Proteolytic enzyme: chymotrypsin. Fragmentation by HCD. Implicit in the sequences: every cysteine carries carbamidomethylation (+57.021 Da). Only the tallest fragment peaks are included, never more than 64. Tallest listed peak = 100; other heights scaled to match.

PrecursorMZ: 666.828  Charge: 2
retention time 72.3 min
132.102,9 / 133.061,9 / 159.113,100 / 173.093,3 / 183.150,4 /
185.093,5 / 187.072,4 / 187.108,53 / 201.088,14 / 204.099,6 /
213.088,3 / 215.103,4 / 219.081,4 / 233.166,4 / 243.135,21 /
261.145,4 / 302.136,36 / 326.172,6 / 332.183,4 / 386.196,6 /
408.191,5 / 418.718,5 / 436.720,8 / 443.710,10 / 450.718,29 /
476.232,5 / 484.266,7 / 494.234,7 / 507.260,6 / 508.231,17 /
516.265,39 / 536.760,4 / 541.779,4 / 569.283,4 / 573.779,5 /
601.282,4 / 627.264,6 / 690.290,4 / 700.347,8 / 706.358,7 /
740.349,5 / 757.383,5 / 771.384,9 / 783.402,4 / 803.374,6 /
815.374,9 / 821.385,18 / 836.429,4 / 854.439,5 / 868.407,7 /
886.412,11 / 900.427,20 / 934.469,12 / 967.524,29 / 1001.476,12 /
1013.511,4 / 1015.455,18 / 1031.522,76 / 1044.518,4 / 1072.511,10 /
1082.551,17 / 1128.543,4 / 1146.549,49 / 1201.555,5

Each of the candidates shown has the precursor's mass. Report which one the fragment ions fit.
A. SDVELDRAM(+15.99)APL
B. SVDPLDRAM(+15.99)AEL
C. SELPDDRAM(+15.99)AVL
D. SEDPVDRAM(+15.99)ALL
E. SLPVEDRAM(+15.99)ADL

Candidate B.

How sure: 0.99
Fragment annotation: 132.102 is y1; 159.113 is a2; 173.093 is int AE-CO; 185.093 is int DP-CO; 187.108 is b2; 201.088 is int AE; 213.088 is int DP; 215.103 is int VD; 219.081 is int AM(+15.99); 243.135 is y2-H2O; 261.145 is y2; 302.136 is b3; 326.172 is int DPL; 332.183 is y3; 418.718 is b8-H2O²⁺; 484.266 is y9-CH4SO²⁺; 507.260 is y9-H2O²⁺; 516.265 is y9²⁺; 536.760 is b10²⁺; 541.779 is y10-CH4SO²⁺; 573.779 is y10²⁺; 601.282 is b11²⁺; 700.347 is int PLDRAM(+15.99); 706.358 is y6; 757.383 is y7-CH4SO; 783.402 is b7; 803.374 is y7-H2O; 821.385 is y7; 836.429 is b8-H2O; 854.439 is b8; 934.469 is y8; 967.524 is y9-CH4SO; 1001.476 is b9; 1013.511 is y9-H2O; 1031.522 is y9; 1044.518 is a10; 1072.511 is b10; 1082.551 is y10-CH4SO; 1128.543 is y10-H2O; 1146.549 is y10; 1201.555 is b11